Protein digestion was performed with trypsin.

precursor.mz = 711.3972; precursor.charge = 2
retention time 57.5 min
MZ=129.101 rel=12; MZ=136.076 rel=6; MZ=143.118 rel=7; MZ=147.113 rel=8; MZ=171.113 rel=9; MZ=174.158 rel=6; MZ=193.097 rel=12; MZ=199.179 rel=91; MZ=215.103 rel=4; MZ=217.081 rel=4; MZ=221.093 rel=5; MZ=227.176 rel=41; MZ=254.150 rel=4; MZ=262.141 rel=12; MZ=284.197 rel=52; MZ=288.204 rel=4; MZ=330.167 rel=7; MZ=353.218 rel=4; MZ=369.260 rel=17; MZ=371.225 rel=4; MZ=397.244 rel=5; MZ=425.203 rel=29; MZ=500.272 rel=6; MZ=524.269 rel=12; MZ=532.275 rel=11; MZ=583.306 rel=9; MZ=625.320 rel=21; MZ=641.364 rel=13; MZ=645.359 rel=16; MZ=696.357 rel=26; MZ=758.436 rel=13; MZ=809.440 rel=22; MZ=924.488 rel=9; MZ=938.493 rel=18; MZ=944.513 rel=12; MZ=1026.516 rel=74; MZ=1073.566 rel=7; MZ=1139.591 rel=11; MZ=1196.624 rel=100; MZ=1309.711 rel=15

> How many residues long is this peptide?
13 residues long.

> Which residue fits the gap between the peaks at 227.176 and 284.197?
Gap 57.021: glycine (G), residue mass 57.021.

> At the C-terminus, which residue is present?
K, that is, lysine.

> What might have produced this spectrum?
ILGLSELATVYDK
Confidence: very high, 98%

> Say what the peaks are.
ion	m/z
y1-H2O+	129.101
immonium Y	136.076
int. LG-CO	143.118
y1+	147.113
int. LG	171.113
a2+	199.179
int. SE	217.081
b2+	227.176
y2+	262.141
b3+	284.197
int. LSE	330.167
y3+	425.203
y4+	524.269
y5+	625.320
y6+	696.357
y7+	809.440